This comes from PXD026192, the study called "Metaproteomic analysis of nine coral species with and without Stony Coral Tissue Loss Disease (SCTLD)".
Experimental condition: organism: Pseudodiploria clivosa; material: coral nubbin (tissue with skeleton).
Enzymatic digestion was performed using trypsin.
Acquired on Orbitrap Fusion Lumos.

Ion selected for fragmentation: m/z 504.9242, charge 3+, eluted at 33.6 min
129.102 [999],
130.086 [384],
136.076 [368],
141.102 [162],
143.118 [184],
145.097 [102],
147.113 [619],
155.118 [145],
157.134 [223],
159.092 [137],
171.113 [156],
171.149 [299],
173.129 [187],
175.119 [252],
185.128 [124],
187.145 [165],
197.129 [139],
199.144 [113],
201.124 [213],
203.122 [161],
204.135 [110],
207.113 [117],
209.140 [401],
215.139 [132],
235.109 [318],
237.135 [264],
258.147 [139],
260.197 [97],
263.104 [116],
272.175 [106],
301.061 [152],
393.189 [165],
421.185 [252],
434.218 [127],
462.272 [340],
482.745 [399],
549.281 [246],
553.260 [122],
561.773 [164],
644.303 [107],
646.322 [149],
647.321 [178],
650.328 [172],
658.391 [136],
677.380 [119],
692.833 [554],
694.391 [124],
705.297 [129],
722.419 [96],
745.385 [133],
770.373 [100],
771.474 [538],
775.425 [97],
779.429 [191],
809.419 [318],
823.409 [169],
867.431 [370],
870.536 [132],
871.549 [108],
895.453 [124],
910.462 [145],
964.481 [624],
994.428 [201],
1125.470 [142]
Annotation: 129.10 [y(1)-H2O] | 964.48 [y(8)] | 147.11 [y(1)] | 692.83 [y(12)^2+] | 482.75 [y(8)^2+] | 130.09 [y(1)-NH3] | 867.43 [y(7)] | 136.08 [immonium Y] | 421.19 [internal-PADH] | 549.28 [b(5)] | 561.77 [b(10)^2+] | 705.30 [internal-PPYSEM] | 434.22 [y(7)^2+] | 644.30 [y(11)^2+] | 770.37 [y(6)] | 260.20 [y(2)]
Candidate: KPADHPPYSEMIK
Reliability: 99%
Mods: none; Calculated mass: 1511.7442 Da; Cleavages seen: 8 of 12; Stretches of unproven order: A3-H5, Y8-E10